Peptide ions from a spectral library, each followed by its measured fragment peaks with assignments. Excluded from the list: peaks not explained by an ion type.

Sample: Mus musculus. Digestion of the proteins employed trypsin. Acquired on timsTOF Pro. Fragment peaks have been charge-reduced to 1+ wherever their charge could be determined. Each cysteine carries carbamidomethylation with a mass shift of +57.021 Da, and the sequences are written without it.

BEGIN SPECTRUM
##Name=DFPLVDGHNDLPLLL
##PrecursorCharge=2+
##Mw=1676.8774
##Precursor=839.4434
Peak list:
263.104(141) b2
360.149(118) b3
455.322(443) y4
708.398(108) y13^2+
881.408(120) b8
1106.580(101) y10
1110.475(151) b10
1223.566(999) b11
1302.601(138) b12-H2O
1320.614(655) b12
1433.704(177) b13
END SPECTRUM
How sure: firm

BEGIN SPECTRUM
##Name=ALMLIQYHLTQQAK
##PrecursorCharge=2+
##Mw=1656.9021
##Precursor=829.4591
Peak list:
316.166(154) b3
429.249(165) b4
486.270(34) int(MLIQ)
542.335(57) b5
575.306(73) y5
670.392(75) b6
756.398(41) b13^2+
807.447(36) y7-H2O
825.453(190) y7
833.454(49) b7
988.524(78) y8
1083.603(32) b9
1098.552(54) y9-H2O
1116.578(314) y9
1229.666(181) y10
1473.786(188) y12
1657.911(999) precursor
END SPECTRUM
How sure: firm

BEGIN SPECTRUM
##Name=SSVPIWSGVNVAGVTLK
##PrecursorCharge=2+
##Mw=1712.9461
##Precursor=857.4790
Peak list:
256.125(71) b3-H2O
361.238(115) y3
371.187(99) b4
397.220(98) int(PIW)
484.270(148) b5
517.332(125) y5
541.272(71) int(PIWSG)
588.368(200) y6
640.338(115) int(PIWSGV)
687.431(85) y7
801.481(356) y8
957.571(508) y10
1044.600(789) y11
1213.649(94) y12-NH3
1230.681(837) y12
1343.769(132) y13
1440.818(999) y14
END SPECTRUM
How sure: firm